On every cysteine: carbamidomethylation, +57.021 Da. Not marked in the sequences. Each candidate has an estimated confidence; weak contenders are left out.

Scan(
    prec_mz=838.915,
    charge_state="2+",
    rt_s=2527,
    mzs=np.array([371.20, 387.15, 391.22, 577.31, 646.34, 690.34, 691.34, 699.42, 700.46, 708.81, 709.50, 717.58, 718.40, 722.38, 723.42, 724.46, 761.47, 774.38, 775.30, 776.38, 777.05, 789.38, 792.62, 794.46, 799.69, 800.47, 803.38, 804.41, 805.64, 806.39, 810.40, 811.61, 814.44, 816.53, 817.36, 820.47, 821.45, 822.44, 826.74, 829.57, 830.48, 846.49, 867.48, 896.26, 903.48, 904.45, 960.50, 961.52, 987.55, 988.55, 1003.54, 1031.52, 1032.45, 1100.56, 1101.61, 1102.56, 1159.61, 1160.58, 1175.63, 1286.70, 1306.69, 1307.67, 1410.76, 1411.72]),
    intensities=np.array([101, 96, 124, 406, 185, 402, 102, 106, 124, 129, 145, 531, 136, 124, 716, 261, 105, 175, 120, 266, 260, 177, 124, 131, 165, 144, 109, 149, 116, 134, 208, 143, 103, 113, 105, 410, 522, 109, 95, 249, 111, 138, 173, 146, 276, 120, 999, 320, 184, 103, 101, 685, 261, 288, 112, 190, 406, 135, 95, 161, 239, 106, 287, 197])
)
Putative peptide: LEQFGAAGGGVLGESER
Probability correct: 99%
Intensity explained: 49%
Protein's organism: Chlamydomonas reinhardtii
Observed mass: 1675.815 Da
Order not shown by the fragments: L1-Q3, G13-E14, S15-R17
Peak annotations:
- y3, 391.22
- y5, 577.31
- y6, 690.34
- y7, 789.38
- y8, 846.49
- y9, 903.48
- y10, 960.50
- y11, 1031.52
- y12, 1102.56
- y13, 1159.61
- y14, 1306.69
- b3, 371.20
- b6, 646.34
- b8, 774.38
- b11, 987.55
- b12, 1100.56
- b14, 1286.70
- b7-H2O, 699.42
- b9-NH3, 814.44
- a9, 803.38
- y6 iso1, 691.34
- y9 iso1, 904.45
- y10 iso1, 961.52
- b11 iso1, 988.55
- y11 iso1, 1032.45
- b12 iso1, 1101.61
- y13 iso1, 1160.58
- y14 iso1, 1307.67

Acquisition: organism=Chlamydomonas reinhardtii. Sample conditions: run type: fraction series; material: whole cells; fraction: 50. Enzyme: trypsin. Fragmented using CID. Fragment m/z values are accurate only to about 0.5.